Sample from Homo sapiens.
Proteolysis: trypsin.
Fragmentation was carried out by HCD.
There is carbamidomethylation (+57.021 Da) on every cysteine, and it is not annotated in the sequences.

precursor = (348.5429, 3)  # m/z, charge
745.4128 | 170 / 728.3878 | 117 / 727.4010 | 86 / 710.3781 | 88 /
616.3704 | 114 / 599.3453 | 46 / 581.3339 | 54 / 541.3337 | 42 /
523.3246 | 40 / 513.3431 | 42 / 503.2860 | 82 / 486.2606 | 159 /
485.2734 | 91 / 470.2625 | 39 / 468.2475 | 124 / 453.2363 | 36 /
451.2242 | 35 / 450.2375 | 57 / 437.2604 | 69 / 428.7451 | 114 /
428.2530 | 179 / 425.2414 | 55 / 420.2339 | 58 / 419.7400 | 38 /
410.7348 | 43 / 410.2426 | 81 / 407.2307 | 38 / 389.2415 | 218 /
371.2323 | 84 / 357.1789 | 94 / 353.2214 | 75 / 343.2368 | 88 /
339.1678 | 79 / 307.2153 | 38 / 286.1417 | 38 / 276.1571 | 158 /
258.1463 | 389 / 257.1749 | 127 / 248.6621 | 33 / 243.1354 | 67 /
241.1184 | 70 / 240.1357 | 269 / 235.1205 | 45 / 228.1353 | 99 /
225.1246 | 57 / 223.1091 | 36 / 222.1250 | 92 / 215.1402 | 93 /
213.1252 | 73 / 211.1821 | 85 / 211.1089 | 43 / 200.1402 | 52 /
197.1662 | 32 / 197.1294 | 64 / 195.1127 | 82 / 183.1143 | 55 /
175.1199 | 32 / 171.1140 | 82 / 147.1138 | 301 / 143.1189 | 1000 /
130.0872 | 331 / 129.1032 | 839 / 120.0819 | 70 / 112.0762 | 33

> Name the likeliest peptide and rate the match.
  GIKELNLEK (confidence 99%)

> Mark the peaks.
143.1189 is a2, 129.1032 is y1-H2O, 258.1463 is y2-H2O, 130.0872 is y1-NH3, 147.1138 is y1, 389.2415 is y3, 428.2530 is b4, 745.4128 is y6, 486.2606 is y4-NH3, 276.1571 is y2, 728.3878 is y6-NH3, 616.3704 is y5, 428.7451 is y7-NH3²⁺, 228.1353 is internal LN, 357.1789 is internal ELN, 215.1402 is internal EL-CO, 485.2734 is y4-H2O, 727.4010 is y6-H2O, 371.2323 is y3-H2O, 171.1140 is b2, 503.2860 is y4, 410.2426 is b4-H2O, 339.1678 is internal ELN-H2O, 437.2604 is y7²⁺, 243.1354 is internal EL, 225.1246 is internal EL-H2O, 200.1402 is internal LN-CO, 599.3453 is y5-NH3, 541.3337 is b5, 513.3431 is a5, 523.3246 is b5-H2O, 470.2625 is internal ELNL

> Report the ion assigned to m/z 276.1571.
m/z 276.1571 is y2: the last 2 residues (EK), charge 1+.

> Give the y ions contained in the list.
y1, y2, y3, y4, y5, y6 and y7.

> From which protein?
Pleckstrin (PLEK, P08567), residues 139 to 147.